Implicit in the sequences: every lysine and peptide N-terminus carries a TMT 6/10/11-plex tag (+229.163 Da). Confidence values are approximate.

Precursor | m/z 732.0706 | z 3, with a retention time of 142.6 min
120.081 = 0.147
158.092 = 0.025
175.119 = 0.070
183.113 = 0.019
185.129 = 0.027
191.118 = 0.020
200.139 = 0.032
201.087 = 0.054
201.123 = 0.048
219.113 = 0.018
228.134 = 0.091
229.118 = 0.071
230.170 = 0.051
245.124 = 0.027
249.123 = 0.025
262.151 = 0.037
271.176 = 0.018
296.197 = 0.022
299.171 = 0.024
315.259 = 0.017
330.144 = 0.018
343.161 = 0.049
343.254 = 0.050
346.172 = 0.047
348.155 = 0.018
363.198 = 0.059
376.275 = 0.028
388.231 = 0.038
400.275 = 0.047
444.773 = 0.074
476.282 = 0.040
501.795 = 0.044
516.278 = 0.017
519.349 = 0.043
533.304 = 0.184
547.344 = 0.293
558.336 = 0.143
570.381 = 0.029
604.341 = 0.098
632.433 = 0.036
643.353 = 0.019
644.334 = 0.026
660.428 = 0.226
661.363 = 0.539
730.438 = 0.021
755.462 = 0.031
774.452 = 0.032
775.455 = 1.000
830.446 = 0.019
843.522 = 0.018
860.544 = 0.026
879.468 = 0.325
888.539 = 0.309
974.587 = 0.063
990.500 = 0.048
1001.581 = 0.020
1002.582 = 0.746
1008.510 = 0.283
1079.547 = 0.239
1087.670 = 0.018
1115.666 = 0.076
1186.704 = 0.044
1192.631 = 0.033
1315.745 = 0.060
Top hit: LGFIDLNLAEFAGAGLTSR
Confidence: confident, 99%
Mods: only the fixed ones; Molecular formula: C97[13C]4H161N24[15N]O29; Monoisotopic mass: 2193.1997 Da; Explained intensity: 91%; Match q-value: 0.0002; Order not shown by the fragments: F11-A12
Fragment matches:
120.081 → immonium F
158.092 → y1-NH3
175.119 → y1
185.129 → int(LA)
191.118 → int(FA-CO)
200.139 → int(LN-CO)
201.087 → int(AE)
201.123 → int(ID-CO)
219.113 → int(FA)
228.134 → int(LN)
229.118 → int(ID)
230.170 → tag ion
245.124 → y2-NH3
262.151 → y2
299.171 → int(NLA)
315.259 → a1
330.144 → int(AEF-H2O)
343.161 → int(DLN)
343.254 → b1
346.172 → y3-NH3
348.155 → int(AEF)
363.198 → y3
400.275 → b2
476.282 → y4
516.278 → y5-NH3
519.349 → a3
533.304 → y5
547.344 → b3
604.341 → y6
632.433 → a4
643.353 → y7-H2O
644.334 → y7-NH3
660.428 → b4
661.363 → y7
775.455 → b5
860.544 → a6
879.468 → y9
888.539 → b6
974.587 → a7
990.500 → y10-H2O
1002.582 → b7
1008.510 → y10
1079.547 → y11
1087.670 → a8
1115.666 → b8
1186.704 → b9
1192.631 → y12
1315.745 → b10

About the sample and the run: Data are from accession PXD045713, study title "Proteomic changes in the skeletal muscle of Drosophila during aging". organism=Drosophila melanogaster. Recorded for this sample: run type: fraction series; strain: w1118; material: thorax (skeletal muscle), male; mixed conditions: age 1 week and 8 weeks; fraction: 14. The peptides come from proteins digested with trypsin. Note that the data were acquired on Orbitrap Fusion with HCD fragmentation.